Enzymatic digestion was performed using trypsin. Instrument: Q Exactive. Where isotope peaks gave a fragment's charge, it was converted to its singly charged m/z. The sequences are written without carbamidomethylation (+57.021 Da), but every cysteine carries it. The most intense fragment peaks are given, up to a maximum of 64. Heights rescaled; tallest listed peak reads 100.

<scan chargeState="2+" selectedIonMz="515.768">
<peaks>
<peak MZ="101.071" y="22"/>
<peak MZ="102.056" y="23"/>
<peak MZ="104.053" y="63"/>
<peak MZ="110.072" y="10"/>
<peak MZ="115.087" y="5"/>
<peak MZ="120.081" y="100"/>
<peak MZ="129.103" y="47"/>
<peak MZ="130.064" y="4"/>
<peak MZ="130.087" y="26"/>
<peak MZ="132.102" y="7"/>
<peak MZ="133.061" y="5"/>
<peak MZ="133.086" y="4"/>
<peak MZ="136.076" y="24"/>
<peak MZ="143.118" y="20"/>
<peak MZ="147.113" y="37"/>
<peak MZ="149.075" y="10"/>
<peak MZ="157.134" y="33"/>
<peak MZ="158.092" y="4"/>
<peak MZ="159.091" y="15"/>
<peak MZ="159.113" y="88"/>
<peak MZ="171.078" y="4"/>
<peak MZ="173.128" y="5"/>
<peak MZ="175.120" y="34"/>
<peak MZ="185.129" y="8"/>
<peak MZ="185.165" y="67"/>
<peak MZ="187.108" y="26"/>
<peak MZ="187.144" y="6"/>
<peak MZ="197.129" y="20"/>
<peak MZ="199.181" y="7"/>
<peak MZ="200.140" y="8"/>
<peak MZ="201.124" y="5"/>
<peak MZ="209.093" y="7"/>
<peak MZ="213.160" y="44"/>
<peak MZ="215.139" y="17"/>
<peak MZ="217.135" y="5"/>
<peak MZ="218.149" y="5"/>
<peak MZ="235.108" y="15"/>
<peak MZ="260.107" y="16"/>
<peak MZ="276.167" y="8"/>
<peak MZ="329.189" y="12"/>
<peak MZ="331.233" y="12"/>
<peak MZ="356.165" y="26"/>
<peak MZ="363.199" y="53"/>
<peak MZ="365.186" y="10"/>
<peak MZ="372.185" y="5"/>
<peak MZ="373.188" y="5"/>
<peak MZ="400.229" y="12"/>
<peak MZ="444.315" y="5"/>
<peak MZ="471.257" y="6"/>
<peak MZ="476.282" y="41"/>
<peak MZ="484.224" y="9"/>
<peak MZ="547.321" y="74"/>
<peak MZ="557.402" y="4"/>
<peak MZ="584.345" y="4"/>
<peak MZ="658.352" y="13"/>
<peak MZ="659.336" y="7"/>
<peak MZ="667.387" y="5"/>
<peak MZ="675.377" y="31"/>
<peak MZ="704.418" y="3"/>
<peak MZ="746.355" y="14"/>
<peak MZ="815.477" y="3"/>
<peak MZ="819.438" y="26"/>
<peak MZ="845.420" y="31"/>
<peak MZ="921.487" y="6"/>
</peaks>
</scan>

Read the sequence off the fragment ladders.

For precursor m/z 515.768 and charge 2+: neutral mass 1029.521 Da.

y ladder as read from the C-terminus, with water plus a proton (19.018) as the base:
y1 175.120: +156.102 = R
y2 276.167: +101.047 = T
y3 363.199: +87.032 = S
y4 476.282: +113.083 = L/I
y5 547.321: +71.039 = A
y6 675.377: +128.056 = Q
From the final y ion to the full peptide (MH+): 355.15 = an open gap

b-ion series, N-terminus onward, starting at 1.007 (a proton):
b? 356.165: +355.158 = an open gap
b? 484.224: +128.059 = Q

Reading, N- to C-terminus: [355.158 Da]QALSTR (unresolved stretches are given as masses). Any L could be I.

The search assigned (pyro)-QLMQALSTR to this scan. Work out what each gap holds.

355.158 Da is (pyro)-QLM, whose residues add up to 355.157.
Whole peptide: calculated 1029.528 Da, measured 1029.521.

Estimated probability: 0.90
Explained peaks: 101.071 -> immonium Q; 104.053 -> immonium M; 158.092 -> y1-NH3; 175.120 -> y1; 197.129 -> a2; 276.167 -> y2; 329.189 -> y6-H2O++; 356.165 -> b3; 363.199 -> y3; 476.282 -> y4; 484.224 -> b4; 547.321 -> y5; 658.352 -> y6-NH3; 675.377 -> y6